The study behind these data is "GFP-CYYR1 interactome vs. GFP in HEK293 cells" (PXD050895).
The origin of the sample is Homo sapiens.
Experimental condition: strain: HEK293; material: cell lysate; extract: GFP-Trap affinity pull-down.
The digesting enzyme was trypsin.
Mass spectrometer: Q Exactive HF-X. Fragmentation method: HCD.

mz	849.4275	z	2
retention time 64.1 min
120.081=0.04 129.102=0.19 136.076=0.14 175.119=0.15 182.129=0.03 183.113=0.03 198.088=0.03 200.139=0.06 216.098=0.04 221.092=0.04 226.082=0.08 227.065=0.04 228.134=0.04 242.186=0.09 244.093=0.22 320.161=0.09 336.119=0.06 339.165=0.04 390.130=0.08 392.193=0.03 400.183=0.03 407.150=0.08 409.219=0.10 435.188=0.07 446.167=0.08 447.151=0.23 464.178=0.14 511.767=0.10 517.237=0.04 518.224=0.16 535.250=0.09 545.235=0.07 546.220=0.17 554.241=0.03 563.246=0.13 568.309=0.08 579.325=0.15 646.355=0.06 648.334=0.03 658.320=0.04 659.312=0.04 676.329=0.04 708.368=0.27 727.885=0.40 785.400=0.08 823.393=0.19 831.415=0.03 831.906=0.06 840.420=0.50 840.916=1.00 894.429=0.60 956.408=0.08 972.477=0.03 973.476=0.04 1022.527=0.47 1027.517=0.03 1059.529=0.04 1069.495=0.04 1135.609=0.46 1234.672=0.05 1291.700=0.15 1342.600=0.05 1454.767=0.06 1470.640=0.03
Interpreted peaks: Imm-F = 120.081, Imm-Y = 136.076, y1 = 175.119, int KA = 200.139, a2 = 216.098, int YG = 221.092, b2-H2O = 226.082, b2-NH3 = 227.065, int LK = 242.186, b2 = 244.093, int YGV = 320.161, int DYG = 336.119, b3-NH3 = 390.130, y3-NH3 = 392.193, y3 = 409.219, int DYGV = 435.188, b4-H2O = 446.167, b4-NH3 = 447.151, b4 = 464.178, y9++ = 511.767, a5 = 535.250, b5-H2O = 545.235, b5-NH3 = 546.220, b5 = 563.246, y10++ = 568.309, y5 = 579.325, y12++ = 646.355, a6 = 648.334, b6-H2O = 658.320, b6 = 676.329, y6 = 708.368, y13++ = 727.885, y14++ = 785.400, y7 = 823.393, precursor-H2O++ = 840.420, precursor-NH3++ = 840.916, y8 = 894.429, b9-H2O = 972.477, y9 = 1022.527, y10 = 1135.609, y11 = 1234.672, y12 = 1291.700, y13 = 1454.767
Ranking:
  QDYGVLKADEGISFR 0.99
Mods: none | Molecular formula: C75H116N20O25 | Calculated mass: 1696.8420 Da | Backbone bonds with an ion: 12 of 14 | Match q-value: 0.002 | From protein: Peroxiredoxin-1 (PRDX1, Q06830) | Location: 114-128 | Taxon: Homo sapiens | Observed mass: 1696.840 Da | Peptide ends: one end was not made by the enzyme | Residues the ladder does not order: G11-I12, S13-F14